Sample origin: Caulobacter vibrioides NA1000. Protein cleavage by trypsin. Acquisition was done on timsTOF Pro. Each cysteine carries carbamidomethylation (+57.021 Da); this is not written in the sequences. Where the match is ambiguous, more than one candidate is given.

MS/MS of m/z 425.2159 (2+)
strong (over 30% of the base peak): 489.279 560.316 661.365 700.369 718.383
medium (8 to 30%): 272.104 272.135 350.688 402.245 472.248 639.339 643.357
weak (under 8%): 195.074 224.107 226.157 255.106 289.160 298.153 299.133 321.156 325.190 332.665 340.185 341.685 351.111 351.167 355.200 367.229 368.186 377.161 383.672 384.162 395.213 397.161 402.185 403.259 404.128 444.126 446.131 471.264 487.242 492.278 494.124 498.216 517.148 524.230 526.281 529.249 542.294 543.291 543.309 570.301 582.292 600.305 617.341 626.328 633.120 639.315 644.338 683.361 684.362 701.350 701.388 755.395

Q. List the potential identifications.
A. MGTASLNR, probability 0.99

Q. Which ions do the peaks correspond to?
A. 272.104 b3-H2O; 272.135 y2-NH3; 289.160 y2; 350.688 y7-H2O²⁺; 402.245 y3; 471.264 y4-H2O; 472.248 y4-NH3; 489.279 y4; 543.291 y5-NH3; 560.316 y5; 643.357 y6-H2O; 644.338 y6-NH3; 661.365 y6; 700.369 y7-H2O; 701.350 y7-NH3; 718.383 y7

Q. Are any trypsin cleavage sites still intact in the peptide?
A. None.

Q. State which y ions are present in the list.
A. y2, y3, y4, y5, y6 and y7.

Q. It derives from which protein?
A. Glycosyltransferase (CCNA_01065, A0A0H3C5G2), residues 321 to 328.

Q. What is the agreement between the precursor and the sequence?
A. The computed m/z is 425.2160; the error is therefore -0.2 ppm.